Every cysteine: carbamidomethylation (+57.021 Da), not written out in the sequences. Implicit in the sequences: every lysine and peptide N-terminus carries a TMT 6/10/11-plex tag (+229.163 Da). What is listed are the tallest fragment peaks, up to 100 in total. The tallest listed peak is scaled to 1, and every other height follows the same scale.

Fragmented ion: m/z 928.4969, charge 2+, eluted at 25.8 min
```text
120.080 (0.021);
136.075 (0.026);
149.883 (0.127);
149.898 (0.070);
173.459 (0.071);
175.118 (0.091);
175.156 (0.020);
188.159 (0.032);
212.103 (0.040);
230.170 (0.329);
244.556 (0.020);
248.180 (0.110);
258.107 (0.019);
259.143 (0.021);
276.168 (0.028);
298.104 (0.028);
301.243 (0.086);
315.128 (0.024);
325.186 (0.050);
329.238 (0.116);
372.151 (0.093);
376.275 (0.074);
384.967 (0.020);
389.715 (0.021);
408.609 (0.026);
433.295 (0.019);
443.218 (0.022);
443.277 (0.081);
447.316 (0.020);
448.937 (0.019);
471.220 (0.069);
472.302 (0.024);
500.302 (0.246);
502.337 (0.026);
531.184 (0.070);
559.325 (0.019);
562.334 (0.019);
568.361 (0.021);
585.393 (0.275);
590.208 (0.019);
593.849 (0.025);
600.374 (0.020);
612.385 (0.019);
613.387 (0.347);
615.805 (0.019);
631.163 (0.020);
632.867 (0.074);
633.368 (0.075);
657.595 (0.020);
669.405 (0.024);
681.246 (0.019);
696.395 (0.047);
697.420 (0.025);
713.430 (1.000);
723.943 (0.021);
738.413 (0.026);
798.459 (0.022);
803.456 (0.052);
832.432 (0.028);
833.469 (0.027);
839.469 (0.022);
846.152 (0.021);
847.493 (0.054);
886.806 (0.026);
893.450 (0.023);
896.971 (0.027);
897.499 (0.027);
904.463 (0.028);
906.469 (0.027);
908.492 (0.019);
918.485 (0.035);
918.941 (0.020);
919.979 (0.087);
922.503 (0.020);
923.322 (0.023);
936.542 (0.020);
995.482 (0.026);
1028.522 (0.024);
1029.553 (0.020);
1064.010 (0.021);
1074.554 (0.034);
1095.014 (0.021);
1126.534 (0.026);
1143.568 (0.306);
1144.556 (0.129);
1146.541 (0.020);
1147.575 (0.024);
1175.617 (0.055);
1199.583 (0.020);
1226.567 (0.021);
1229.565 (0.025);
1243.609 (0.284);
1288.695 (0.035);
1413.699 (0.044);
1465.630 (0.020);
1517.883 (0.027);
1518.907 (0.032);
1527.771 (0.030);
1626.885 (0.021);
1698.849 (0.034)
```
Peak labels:
  175.118 y1
  276.168 y2
  502.337 y4
  713.430 y6
  1146.541 y10
  1243.609 y11
  1413.699 y13
  1527.771 y14
  329.238 b1
  443.277 b2
  500.302 b3
  613.387 b4
  1028.522 b8
  1143.568 b9
  259.143 y2-NH3
  696.395 y6-NH3
  1226.567 y11-NH3
  1126.534 b9-NH3
  301.243 a1
  472.302 a3
  585.393 a4
  919.979 precursor-NH3^2
  212.103 int. PN
  325.186 int. PNL
  531.184 int. PSCAD
  230.170 cleaved tag
Putative IDs:
1) VNGIPSCADPNLLTR, probability 99%
Mods: only the fixed ones | Elemental formula: C76[13C]4H135N22[15N]O25S | Precursor error: -1.7 ppm | Share of listed intensity explained: 60% | Backbone bonds with an ion: 10 of 14 | Order not fixed by the main ion series: S6-A8, P10-N11

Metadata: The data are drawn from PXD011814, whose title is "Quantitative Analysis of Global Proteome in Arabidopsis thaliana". Organism of origin: Arabidopsis thaliana. Proteins were subjected to digestion with trypsin. Measured on Q Exactive (HCD).